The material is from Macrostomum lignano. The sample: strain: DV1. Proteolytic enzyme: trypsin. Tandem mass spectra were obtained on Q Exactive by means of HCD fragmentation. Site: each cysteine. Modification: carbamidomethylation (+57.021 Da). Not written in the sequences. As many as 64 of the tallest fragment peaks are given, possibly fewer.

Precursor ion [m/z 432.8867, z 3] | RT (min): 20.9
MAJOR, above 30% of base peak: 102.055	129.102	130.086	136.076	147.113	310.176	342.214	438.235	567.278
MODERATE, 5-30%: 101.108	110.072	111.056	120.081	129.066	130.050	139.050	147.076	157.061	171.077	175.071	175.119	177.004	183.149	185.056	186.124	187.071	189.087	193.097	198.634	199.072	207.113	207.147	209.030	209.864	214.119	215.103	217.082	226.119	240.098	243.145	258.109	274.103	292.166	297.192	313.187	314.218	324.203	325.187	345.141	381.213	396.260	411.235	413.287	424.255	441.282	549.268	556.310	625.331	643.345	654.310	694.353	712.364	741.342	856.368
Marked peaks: a1 (101.108), imm. E (102.055), GA internal (129.066), y1-H2O (129.102), y1-NH3 (130.086), imm. Y (136.076), y2-NH3^2 (147.076), y1 (147.113), SS-H2O internal (157.061), SS internal (175.071), NV-CO internal (186.124), EG internal (187.071), SE-CO internal (189.087), SE-H2O internal (199.072), NV internal (214.119), VD internal (215.103), SE internal (217.082), b2-NH3 (226.119), EGA-H2O internal (240.098), b2 (243.145), EGA internal (258.109), SEG internal (274.103), y2-H2O (292.166), y2 (310.176), NVV internal (313.187), a3 (314.218), b3-H2O (324.203), b3-NH3 (325.187), b3 (342.214), SEGA internal (345.141), y3 (381.213), a4 (413.287), b4-NH3 (424.255), y4 (438.235), b4 (441.282), y5-H2O (549.268), b5 (556.310), y5 (567.278), b6-H2O (625.331), b6 (643.345), y6 (654.310), b7-H2O (712.364), y7 (741.342), y8 (856.368)
Peptide: KNVVDSSEGAYK (very strong, 99%)
Modifications: none
Theoretical neutral mass: 1295.6357 Da
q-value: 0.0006
Observed mass: 1295.638 Da